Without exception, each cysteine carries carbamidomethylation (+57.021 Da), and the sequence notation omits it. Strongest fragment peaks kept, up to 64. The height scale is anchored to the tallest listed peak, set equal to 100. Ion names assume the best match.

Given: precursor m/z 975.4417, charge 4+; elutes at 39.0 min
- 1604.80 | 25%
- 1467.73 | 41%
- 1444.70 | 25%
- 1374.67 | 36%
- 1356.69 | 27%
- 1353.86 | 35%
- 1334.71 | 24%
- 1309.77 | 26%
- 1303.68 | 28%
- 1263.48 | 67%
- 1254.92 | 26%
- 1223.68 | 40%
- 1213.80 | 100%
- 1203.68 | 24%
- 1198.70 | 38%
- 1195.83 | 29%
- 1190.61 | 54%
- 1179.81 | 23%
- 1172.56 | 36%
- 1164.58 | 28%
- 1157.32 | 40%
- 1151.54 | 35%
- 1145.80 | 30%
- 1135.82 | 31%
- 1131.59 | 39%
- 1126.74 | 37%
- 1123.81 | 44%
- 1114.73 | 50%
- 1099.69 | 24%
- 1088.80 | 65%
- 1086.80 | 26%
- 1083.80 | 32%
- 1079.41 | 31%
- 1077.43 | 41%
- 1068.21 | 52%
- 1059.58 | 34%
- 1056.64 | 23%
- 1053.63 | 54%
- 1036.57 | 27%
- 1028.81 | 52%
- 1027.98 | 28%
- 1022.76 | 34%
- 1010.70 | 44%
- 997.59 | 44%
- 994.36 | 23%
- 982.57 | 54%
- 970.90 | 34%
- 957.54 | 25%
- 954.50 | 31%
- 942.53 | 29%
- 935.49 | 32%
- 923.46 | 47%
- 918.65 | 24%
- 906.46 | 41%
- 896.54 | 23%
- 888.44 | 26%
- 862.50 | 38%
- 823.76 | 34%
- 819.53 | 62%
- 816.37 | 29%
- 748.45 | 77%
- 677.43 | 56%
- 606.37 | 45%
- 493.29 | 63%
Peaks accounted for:
493.29 → y4
606.37 → y5 +I
677.43 → y6 +A
748.45 → y7 +A
819.53 → y8 +A
982.57 → y9 +Y
1053.63 → y10 +A
1223.68 → y12 +GL
1467.73 → y14 +DE
1604.80 → y15 +H
1010.70 → y20^2
1068.21 → y21^2 +D
1213.80 → y23^2 +YQ
1263.48 → y24^2 +V
1088.80 → y32^3
923.46 → b8
1077.43 → b10 +PG
1190.61 → b11 +L
1303.68 → b12 +L
1374.67 → b13 +A
1036.57 → y10-NH3
1334.71 → y13-H2O
1172.56 → b11-H2O
1356.69 → b13-H2O
Leading candidate: NYENDEGTPGLLAVYQDATGDAHDEGLAYAAAIGCTR (99%)
Modified residues: only the fixed ones; Molecular formula: C165H248N46O62S; Precursor error: -0.3 ppm; Share of listed intensity explained: 48%; Bond coverage: 19 of 36; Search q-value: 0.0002; Observed mass: 3897.738 Da

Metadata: Digested with trypsin. MS instrument: Orbitrap Fusion Lumos. Low-resolution MS/MS; allow 0.5 m/z on fragment masses.